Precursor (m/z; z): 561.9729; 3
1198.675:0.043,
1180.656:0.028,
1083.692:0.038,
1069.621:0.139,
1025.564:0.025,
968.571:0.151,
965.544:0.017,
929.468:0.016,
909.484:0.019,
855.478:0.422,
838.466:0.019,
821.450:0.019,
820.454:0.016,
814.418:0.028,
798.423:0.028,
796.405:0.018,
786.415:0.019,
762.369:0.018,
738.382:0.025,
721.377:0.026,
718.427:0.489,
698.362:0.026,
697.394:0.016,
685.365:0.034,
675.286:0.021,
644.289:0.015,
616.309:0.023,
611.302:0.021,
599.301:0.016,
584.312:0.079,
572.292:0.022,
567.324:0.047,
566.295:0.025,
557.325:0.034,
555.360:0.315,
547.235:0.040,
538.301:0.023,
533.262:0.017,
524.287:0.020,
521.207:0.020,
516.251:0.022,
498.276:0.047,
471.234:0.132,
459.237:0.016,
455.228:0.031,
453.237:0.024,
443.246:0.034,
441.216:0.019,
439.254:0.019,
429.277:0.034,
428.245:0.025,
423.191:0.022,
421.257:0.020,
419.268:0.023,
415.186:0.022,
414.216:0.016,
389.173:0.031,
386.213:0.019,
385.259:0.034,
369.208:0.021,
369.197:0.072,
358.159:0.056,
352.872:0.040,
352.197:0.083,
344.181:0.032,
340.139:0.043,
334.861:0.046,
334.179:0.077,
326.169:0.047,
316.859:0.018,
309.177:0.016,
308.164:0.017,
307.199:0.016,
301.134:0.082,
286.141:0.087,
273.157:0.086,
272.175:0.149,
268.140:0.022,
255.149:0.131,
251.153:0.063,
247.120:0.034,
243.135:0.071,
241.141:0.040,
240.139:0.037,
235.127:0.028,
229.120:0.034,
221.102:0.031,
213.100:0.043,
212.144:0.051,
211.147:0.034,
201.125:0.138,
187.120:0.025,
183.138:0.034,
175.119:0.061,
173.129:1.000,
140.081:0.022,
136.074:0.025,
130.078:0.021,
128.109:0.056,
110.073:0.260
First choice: SLGDLETIHYGLIPR [0.99]
Modified residues: none
Elemental formula: C76H122N20O23
Precursor mass error: -1.4 ppm
Intensity explained: 66%
Backbone bonds with an ion: 10 of 14
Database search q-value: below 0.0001
Organism: Corynebacterium glutamicum
Order not shown by the fragments: S1-L2, G3-L5, G11-L12
Ion assignments: 175.119 -> y1; 272.175 -> y2; 385.259 -> y3; 555.360 -> y5; 718.427 -> y6; 855.478 -> y7; 428.245 -> y7 2+; 968.571 -> y8; 1069.621 -> y9; 1198.675 -> y10; 201.125 -> b2; 255.149 -> y2-NH3; 838.466 -> y7-NH3; 1180.656 -> y10-H2O; 240.139 -> b3-H2O; 173.129 -> a2; 211.147 -> int. IP; 229.120 -> int. DL; 243.135 -> int. LE; 251.153 -> int. IH; 286.141 -> int. LGD; 334.179 -> int. YGL; 344.181 -> int. LET; 352.197 -> int. TIH; 414.216 -> int. IHY; 415.186 -> int. GDLE; 471.234 -> int. IHYG; 110.073 -> Imm-H; 136.074 -> Imm-Y

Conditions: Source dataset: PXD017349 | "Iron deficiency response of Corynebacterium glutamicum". This sample is of Corynebacterium glutamicum ATCC 13032 origin. The study examines how the soil bacterium Corynebacterium glutamicum adjusts its proteome to iron limitation during growth in glucose minimal medium. Wild-type cells were grown with regular (36 µM) or low (1 µM) iron in biological triplicates, with technical replicates, and harvested in late exponential phase. They were analysed by shotgun nanoLC-MS/MS and SWATH-MS quantification. Cleaved with trypsin. Recorded on TripleTOF 6600.